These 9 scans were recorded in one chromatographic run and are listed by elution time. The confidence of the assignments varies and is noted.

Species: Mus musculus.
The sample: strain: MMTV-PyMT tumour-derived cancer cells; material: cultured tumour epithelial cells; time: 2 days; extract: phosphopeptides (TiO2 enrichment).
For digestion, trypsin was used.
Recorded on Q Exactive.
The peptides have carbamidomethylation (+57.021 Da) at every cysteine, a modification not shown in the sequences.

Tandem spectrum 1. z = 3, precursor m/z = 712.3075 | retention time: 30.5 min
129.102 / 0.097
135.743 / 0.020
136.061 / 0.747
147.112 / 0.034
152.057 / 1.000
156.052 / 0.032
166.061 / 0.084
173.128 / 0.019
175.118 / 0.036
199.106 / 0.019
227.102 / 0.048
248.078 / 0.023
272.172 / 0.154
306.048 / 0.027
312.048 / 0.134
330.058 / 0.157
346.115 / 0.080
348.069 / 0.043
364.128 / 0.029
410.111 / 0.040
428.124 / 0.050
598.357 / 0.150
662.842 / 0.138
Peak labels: no ion series assigned
Match: unassigned

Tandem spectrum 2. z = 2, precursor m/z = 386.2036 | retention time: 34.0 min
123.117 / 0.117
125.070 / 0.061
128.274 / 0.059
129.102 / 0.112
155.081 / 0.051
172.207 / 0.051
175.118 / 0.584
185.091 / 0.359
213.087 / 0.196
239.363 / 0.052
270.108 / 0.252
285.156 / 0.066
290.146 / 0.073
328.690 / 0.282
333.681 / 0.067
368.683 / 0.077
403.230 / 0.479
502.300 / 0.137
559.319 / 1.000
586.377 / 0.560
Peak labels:
ion	m/z
y(1)+ +R	175.118
y(2)+ +D	290.146
y(3)+ +L	403.230
y(4)+ +V	502.300
y(5)+ +G	559.319
y(6)++ +P	328.690
b(2)+ +DP	213.087
b(3)+ +G	270.108
a(2)+	185.091
PG internal	155.081
Match: DPGVLDR (confidence 0.98)
Backbone bonds with an ion: 6 of 6; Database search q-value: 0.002

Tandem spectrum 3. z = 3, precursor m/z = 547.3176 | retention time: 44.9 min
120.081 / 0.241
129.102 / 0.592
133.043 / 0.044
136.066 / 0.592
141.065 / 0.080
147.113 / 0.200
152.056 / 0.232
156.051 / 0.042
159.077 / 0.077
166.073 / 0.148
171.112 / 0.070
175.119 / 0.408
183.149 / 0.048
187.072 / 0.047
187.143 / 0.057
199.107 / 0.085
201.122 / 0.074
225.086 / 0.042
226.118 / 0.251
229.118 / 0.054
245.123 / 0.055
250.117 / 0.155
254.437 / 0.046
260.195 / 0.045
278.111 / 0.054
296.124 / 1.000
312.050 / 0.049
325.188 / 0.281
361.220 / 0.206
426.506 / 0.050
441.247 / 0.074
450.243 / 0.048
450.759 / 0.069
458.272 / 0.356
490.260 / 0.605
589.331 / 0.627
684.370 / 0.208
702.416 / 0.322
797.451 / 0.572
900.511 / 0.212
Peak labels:
ion	m/z
y(1)+ +R	175.119
y(3)+ +VS	361.220
y(4)+ +E	490.260
y(5)+ +V	589.331
y(6)+ +L	702.416
y(8)+ +PT	900.511
y(8)++	450.759
y(2)-NH3+	245.123
VPQ internal	325.188
Match: KVPQVSTPTLVEVSR (confidence 0.90)
Backbone bonds with an ion: 6 of 14; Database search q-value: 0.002

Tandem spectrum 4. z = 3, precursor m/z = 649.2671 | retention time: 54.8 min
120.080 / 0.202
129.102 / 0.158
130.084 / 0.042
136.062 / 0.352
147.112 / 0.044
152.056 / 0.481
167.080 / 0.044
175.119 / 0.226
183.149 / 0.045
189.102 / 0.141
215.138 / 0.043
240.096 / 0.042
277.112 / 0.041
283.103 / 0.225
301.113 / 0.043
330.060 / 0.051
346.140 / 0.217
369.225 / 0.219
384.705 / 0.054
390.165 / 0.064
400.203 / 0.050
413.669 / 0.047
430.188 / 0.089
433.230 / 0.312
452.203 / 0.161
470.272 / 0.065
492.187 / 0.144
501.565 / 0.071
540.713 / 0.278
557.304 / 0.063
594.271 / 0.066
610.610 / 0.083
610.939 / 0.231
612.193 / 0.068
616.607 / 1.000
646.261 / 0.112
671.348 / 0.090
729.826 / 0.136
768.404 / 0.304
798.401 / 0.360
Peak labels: no ion series assigned
Match: unidentified

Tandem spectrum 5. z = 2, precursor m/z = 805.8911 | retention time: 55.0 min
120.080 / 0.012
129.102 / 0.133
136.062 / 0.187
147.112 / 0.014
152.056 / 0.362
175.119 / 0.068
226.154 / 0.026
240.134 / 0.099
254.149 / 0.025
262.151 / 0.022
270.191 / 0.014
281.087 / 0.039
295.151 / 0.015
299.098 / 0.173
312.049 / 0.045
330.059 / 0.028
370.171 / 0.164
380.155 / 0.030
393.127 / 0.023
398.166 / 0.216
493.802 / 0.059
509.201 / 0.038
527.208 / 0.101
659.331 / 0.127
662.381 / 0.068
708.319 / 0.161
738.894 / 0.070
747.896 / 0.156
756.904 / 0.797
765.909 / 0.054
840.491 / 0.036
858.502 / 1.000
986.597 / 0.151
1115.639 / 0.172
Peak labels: no ion series assigned
Match: not identified

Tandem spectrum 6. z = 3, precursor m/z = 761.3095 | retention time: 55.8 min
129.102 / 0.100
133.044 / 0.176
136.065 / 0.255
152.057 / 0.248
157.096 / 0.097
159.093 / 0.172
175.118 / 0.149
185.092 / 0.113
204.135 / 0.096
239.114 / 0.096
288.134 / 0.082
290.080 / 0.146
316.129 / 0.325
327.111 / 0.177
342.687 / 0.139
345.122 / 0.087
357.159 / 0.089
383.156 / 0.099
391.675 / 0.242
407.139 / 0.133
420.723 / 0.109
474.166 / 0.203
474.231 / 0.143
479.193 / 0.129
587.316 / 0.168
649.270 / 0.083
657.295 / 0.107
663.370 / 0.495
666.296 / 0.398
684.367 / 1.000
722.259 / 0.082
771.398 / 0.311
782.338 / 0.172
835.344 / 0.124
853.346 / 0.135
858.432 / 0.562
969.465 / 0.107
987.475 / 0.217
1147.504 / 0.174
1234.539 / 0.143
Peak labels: no ion series assigned
Match: no reliable match

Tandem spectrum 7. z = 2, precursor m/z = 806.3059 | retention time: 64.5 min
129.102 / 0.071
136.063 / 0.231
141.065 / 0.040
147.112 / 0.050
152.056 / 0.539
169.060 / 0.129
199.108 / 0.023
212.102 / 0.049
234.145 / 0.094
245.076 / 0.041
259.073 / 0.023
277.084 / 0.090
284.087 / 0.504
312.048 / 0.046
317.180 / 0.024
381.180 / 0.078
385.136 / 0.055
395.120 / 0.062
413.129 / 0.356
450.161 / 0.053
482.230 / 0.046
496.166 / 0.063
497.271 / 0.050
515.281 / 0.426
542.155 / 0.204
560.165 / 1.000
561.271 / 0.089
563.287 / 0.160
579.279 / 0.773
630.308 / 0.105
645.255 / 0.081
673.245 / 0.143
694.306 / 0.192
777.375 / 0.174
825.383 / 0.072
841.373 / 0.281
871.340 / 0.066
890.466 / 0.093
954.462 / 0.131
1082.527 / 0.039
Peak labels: no ion series assigned
Match: no reliable match

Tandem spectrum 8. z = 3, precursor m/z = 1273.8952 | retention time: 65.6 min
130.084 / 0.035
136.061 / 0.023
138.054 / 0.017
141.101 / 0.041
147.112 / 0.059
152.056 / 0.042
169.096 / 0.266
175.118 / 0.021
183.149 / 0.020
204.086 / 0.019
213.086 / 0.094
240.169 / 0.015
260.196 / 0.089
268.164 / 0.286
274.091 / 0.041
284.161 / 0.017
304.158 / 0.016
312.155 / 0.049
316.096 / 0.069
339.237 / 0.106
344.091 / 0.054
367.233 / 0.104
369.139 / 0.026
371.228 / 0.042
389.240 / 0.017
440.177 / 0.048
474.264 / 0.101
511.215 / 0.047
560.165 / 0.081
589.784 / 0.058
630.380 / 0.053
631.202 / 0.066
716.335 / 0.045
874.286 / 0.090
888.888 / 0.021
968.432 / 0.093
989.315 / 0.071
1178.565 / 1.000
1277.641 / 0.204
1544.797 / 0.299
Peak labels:
ion	m/z
y(1)+ +R	175.118
y(2)+ +E	304.158
y(4)+ +AV	474.264
y(8)+	968.432
y(10)+ +PL	1178.565
y(10)++	589.784
y(11)+ +V	1277.641
y(14)+ +PAV	1544.797
b(3)-NH3+	369.139
b(4)-NH3+	440.177
b(5)-NH3+	511.215
PA-CO internal	141.101
PA internal	169.096
DP internal	213.086
VPA internal	268.164
PDV internal	312.155
VPAV internal	367.233
Match: QEQAAVEDS[+79.9663]GPGEINEDDPDVPAVVPLSEYDAVER (confidence 0.60) or another sequence or form (confidence 0.40)

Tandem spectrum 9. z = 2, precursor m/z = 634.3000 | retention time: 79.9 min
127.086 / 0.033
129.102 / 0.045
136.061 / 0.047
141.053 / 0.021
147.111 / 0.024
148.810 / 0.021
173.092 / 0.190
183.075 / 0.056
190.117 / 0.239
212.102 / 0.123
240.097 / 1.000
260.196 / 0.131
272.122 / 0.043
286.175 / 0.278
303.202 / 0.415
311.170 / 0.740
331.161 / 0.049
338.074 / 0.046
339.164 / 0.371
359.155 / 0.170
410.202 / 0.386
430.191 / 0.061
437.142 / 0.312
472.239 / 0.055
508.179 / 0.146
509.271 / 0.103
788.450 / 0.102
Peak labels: no ion series assigned
Match: unidentified